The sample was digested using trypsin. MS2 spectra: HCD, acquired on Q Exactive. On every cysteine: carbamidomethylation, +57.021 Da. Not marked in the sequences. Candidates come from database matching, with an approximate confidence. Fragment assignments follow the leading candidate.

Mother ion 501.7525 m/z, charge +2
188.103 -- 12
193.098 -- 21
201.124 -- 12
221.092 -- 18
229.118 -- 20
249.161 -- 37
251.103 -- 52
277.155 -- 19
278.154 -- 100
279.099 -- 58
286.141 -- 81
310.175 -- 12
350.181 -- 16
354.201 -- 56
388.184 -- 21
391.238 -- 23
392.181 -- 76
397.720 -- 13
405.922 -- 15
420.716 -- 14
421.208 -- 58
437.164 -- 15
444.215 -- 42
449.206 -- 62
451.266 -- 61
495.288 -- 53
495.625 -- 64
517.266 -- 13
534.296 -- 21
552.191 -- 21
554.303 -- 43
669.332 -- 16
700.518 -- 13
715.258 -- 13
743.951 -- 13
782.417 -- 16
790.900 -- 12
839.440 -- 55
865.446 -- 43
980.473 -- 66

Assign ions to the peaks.
- y(2), 278.154
- internal-GID, 286.141
- internal-IDY, 392.181
- b(4), 449.206
- a(4), 421.208
- y(7), 839.440
- y(4), 554.303
- y(3), 391.238
- a(2), 193.098
- b(2), 221.092
- y(5), 669.332
- y(6), 782.417

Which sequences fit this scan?
YGIDYLMK
Probability correct: 99%

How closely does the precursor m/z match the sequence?
+1.2 ppm, based on a calculated m/z of 501.7519.

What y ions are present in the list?
y2, y3, y4, y5, y6 and y7.

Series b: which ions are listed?
b2 and b4.

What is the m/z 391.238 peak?
The ion y(3) accounts for m/z 391.238: the last 3 residues (LMK), charge 1+.